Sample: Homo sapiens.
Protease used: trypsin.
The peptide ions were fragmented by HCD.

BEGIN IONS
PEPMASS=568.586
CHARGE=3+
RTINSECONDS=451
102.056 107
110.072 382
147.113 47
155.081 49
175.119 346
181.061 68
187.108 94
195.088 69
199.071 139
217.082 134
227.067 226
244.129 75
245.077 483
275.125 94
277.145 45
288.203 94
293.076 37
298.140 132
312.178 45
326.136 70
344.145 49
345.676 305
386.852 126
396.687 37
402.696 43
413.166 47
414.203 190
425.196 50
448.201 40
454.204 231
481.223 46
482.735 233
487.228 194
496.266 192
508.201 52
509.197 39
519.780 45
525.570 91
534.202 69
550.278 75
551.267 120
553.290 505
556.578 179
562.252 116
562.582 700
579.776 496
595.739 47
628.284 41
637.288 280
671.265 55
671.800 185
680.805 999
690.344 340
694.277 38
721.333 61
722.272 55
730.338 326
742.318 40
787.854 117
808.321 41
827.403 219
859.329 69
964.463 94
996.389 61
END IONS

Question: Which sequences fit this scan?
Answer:
  EDVSDGHHHHGPSHR (very strong, 99%)

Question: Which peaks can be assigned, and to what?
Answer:
y1 175.119
y2 312.178
y4 496.266
y5 553.290
y5 2+ 277.145
y6 690.344
y6 2+ 345.676
y7 827.403
y7 2+ 414.203
y8 964.463
y8 2+ 482.735
y9 2+ 551.267
y10 2+ 579.776
y11 2+ 637.288
y12 2+ 680.805
y12 3+ 454.204
y13 2+ 730.338
y13 3+ 487.228
y14 2+ 787.854
y14 3+ 525.570
b2 245.077
b3 344.145
y11-H2O 2+ 628.284
y12-H2O 2+ 671.800
y13-H2O 2+ 721.333
b2-H2O 227.067
b3-H2O 326.136
b4-H2O 413.166
b7-H2O 722.272
b8-H2O 859.329
b9-H2O 996.389
b11-H2O 2+ 595.739
a1 102.056
a2 217.082
precursor-H2O 3+ 562.582
int. GP 155.081
int. VS 187.108
int. GH 195.088
int. HH 275.125
immonium H 110.072